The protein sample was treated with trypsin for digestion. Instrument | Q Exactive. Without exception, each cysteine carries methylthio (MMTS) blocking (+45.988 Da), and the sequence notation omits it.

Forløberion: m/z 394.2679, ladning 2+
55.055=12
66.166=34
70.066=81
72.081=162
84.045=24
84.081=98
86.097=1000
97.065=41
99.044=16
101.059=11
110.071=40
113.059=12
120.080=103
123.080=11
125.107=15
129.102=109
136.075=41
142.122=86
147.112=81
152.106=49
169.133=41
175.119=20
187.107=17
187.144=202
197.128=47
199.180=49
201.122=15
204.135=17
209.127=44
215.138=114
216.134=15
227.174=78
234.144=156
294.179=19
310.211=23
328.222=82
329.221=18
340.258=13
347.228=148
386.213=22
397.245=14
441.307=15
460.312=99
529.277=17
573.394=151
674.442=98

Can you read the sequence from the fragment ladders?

A precursor at m/z 394.2679 with charge 2+ means a neutral mass of 786.521 Da.

Take water plus a proton (19.018) as the start and read the y series from the C-terminus:
y1 147.112: +128.094 = K
y2 234.144: +87.032 = S
y3 347.228: +113.084 = L/I
y4 460.312: +113.084 = L/I
y5 573.394: +113.082 = L/I
y6 674.442: +101.048 = T
Whole peptide (MH+) minus the last y ion: 113.09 = L/I

b series, N-terminal residue first, counted from a proton (1.007):
b2 215.138: +214.131 = a gap that fits L/I + T (order open)
b3 328.222: +113.084 = L/I
b4 441.307: +113.085 = L/I
Last b ion to MH+ minus water: 328.21 = a gap, left open

The sequence assigned to this spectrum is LTLLLSK, and its computed mass is 786.521 Da. Caveat: nothing in these steps tells L from I.

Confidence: 0.99
Ions assigned: 84.08 [immonium K-NH3], 86.10 [immonium L/I], 129.10 [y1-H2O], 147.11 [y1], 187.14 [a2], 197.13 [b2-H2O], 199.18 [int. LL-CO], 201.12 [int. LS], 215.14 [b2], 216.13 [y2-H2O], 227.17 [int. LL], 234.14 [y2], 310.21 [b3-H2O], 328.22 [b3], 329.22 [y3-H2O], 340.26 [int. LLL], 347.23 [y3], 441.31 [b4], 460.31 [y4], 573.39 [y5], 674.44 [y6]